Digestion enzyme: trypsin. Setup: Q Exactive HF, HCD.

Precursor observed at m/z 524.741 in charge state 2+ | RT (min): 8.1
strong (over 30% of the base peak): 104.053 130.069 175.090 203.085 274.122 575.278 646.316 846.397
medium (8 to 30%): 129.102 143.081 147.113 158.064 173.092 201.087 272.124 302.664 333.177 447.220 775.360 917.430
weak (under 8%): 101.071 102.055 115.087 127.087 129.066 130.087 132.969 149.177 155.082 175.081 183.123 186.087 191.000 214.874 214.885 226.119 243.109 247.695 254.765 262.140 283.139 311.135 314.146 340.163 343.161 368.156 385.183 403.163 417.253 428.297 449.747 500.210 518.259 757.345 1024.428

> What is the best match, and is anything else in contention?
MAAEAGANADK (prob. 99%)

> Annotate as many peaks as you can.
147.113  y1
262.140  y2
333.177  y3
447.220  y4
518.259  y5
575.278  y6
646.316  y7
775.360  y8
846.397  y9
917.430  y10
203.085  b2
274.122  b3
403.163  b4
129.102  y1-H2O
130.087  y1-NH3
757.345  y8-H2O
175.090  a2
101.071  internal-AG-CO
115.087  internal-AA-CO
129.066  internal-AG
143.081  internal-AA
173.092  internal-AE-CO
186.087  internal-AN
201.087  internal-AE
243.109  internal-GAN
272.124  internal-AAE
314.146  internal-AGAN
343.161  internal-AAEA
102.055  imm E
104.053  imm M

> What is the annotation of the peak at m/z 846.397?
m/z 846.397: y9, the last 9 residues (AEAGANADK), charge 1+.

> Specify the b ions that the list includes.
b2, b3 and b4.

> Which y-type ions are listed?
y1, y2, y3, y4, y5, y6, y7, y8, y9 and y10.

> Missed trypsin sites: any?
No site was missed.